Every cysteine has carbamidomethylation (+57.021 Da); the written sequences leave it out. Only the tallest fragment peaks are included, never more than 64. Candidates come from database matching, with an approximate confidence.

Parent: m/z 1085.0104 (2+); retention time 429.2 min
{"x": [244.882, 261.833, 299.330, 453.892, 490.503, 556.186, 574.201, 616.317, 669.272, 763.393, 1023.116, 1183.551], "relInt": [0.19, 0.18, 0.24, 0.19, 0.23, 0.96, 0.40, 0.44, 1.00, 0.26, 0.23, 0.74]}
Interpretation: (ac)-ADDETILSVFASDFPASWR, 60%
Observed mass: 2168.006 Da
Peak identities: 556.186 is b5-H2O; 574.201 is b5; 616.317 is y5; 669.272 is b6-H2O; 763.393 is y6; 1183.551 is y10

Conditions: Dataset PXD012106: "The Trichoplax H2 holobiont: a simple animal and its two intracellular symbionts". Material from Trichoplax sp. H2 was analysed. Enzyme used for proteolysis: trypsin. Instrument and fragmentation method: Q Exactive, HCD.